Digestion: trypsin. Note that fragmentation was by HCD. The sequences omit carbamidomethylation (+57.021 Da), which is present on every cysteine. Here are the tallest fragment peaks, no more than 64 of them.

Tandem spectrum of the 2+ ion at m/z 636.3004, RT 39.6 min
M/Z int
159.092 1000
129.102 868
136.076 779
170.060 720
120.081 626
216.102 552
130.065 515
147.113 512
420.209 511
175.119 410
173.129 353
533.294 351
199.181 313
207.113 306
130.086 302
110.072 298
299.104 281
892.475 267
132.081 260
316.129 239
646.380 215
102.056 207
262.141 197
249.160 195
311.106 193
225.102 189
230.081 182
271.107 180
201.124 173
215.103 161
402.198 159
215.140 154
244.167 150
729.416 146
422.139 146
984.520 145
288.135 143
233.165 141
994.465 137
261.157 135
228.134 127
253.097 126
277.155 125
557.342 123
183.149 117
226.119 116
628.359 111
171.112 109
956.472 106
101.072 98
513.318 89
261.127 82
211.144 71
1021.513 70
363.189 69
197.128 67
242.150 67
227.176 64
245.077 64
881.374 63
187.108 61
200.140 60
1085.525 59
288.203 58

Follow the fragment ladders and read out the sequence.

Precursor m/z = 636.3004, charge = 2+, neutral mass = 1270.586 Da.

Starting from water plus a proton (19.018), the y series reads from the C-terminus:
y1 147.113: +128.095 = K
y2 262.141: +115.028 = D
y3 363.189: +101.048 = T
y4 420.209: +57.020 = G
y5 533.294: +113.085 = L/I
y6 646.380: +113.086 = L/I
y8 956.472: +310.092 = a gap consistent with M(+15.99) + Y
y9 1085.525: +129.053 = E
From the last y ion up to MH+: 186.07 = W

From these steps alone: WE<310.092>LLGTDK. L = Leu or Ile.

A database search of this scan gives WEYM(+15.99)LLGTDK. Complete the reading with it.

Gap 310.092 -> YM(+15.99) (310.099)
The whole peptide comes to 1270.590 Da, against 1270.586 measured.

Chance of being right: 0.99
Explained peaks: Imm-E 102.056 | y1-H2O 129.102 | y1-NH3 130.086 | Imm-Y 136.076 | y1 147.113 | Imm-W 159.092 | y2 262.141 | a2 288.135 | b2 316.129 | y3 363.189 | y4-H2O 402.198 | y4 420.209 | y5 533.294 | y6 646.380 | y7-CH4SO 729.416 | y8-CH4SO 892.475 | y8 956.472 | y9 1085.525